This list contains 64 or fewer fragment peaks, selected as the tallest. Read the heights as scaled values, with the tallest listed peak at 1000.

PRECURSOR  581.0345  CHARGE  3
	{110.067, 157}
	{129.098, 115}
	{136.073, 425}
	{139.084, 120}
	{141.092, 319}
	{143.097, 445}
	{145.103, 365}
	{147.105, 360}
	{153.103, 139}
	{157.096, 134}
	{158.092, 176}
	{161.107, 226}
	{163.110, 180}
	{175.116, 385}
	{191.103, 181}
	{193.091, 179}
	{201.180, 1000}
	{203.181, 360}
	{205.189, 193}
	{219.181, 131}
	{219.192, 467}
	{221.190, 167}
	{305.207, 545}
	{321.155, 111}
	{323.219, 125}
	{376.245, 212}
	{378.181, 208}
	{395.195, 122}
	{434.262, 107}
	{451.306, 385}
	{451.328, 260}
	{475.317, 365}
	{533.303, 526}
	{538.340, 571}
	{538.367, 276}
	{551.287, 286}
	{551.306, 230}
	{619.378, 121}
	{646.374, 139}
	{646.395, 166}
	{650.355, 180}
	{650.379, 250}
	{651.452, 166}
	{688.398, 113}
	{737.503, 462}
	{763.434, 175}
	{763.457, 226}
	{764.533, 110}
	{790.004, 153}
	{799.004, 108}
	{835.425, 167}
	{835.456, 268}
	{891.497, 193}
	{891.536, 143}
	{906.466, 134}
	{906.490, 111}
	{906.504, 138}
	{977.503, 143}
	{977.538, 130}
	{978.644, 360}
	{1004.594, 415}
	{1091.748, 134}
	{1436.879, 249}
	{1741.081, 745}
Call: (+304.21)-K(+304.21)LQLVGVGYR
Reliability: confident
Mods: an iTRAQ 8-plex tag on the N-terminus and an iTRAQ 8-plex tag on K1
Formula: C66[13C]14H137N21[15N]2O19
Precursor error: -3.1 ppm
Matched intensity: 26%
Cleavages seen: 7 of 9
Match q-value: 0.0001
Precursor neutral mass: 1740.082 Da
Stretches of unproven order: G6-V7, G8-Y9
Peak labels: 136.07 (Y immonium), 158.09 (y1-NH3), 175.12 (y1), 305.21 (intact tag), 321.16 (y2-NH3), 395.20 (y3), 551.29 (y5), 650.36 (y6), 737.50 (b1), 763.43 (y7), 891.50 (y8), 978.64 (b3), 1741.08 (parent)

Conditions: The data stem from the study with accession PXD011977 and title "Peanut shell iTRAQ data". The analysed material came from Arachis hypogaea. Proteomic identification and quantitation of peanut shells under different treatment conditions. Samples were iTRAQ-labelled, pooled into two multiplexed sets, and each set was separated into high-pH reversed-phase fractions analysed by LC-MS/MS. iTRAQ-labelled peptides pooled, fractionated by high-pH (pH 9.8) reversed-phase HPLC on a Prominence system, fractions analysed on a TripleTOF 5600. Experimental condition: run type: fraction series; material: shell; extract: high-pH reversed-phase peptide fraction; itraq channels: mixed treatment conditions. Digest: trypsin. Mass spectrometer used: TripleTOF 5600.